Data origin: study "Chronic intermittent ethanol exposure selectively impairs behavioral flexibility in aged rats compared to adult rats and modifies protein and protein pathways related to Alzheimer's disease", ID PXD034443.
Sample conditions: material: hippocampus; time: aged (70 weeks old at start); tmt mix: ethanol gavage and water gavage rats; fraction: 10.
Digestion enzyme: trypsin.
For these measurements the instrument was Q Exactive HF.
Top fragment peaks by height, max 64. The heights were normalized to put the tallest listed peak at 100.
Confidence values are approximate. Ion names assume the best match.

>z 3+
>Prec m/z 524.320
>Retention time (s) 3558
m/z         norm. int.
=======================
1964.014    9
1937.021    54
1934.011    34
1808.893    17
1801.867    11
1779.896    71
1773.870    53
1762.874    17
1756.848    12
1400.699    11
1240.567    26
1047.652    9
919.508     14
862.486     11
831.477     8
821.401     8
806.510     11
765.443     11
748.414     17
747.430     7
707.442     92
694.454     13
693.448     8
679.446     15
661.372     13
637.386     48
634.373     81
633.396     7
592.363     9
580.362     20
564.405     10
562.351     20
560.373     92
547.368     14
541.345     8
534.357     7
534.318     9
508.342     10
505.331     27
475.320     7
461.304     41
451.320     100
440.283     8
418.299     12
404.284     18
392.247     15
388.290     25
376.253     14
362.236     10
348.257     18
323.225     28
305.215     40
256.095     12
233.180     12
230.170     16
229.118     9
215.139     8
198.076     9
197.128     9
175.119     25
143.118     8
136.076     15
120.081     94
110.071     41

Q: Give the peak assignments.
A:
m/z 451.320: y1
m/z 580.362: y2
m/z 637.386: y3
m/z 765.443: y4
m/z 362.236: b1
m/z 461.304: b2
m/z 560.373: b3
m/z 707.442: b4
m/z 806.510: b5
m/z 562.351: y2-H2O
m/z 747.430: y4-H2O
m/z 748.414: y4-NH3
m/z 679.446: a4
m/z 120.081: immonium F
m/z 305.215: whole tag

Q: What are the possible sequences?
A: [TMTpro]-GVVFVQGEK[TMTpro], very high

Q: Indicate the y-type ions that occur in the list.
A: y1, y2, y3 and y4.

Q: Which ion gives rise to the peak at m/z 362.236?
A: At m/z 362.236 the ion is b1, which denotes the first residue (G), charge 1+.

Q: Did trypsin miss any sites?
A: No missed sites.